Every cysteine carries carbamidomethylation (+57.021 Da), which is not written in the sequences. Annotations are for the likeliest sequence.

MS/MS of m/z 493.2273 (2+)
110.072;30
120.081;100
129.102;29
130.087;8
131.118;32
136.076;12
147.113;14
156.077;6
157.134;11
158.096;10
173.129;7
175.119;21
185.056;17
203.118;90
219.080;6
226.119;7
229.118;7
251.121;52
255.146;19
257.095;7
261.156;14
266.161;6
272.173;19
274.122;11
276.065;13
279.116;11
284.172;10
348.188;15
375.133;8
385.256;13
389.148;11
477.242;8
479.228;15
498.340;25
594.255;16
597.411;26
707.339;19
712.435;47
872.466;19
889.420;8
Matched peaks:
120.081,immonium F
129.102,y1-H2O
130.087,y1-NH3
147.113,y1
251.121,a2
261.156,y2
279.116,b2
348.188,y3
479.228,y4
594.255,y5
707.339,y6
ID: FMIDMSNK
Confidence: 99%
Elemental formula: C42H68N10O13S2 | Error: -0.8 ppm | Intensity explained: 37% | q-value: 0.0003 | Neutral mass: 984.440 Da

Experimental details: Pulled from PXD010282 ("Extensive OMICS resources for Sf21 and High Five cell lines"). Species in the dataset: Spodoptera frugiperda and Trichoplusia ni. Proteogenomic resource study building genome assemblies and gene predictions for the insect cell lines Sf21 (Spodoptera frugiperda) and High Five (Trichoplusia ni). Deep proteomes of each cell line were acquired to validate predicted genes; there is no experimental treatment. Sample conditions: strain: Sf21; material: cells; extract: tryptic peptides, high pH reversed-phase prefractionated; method: MaxQuant Andromeda peak list, HCD FTMS. Enzyme used for proteolysis: trypsin. Charge deconvolution was applied to those fragments whose charge was readable.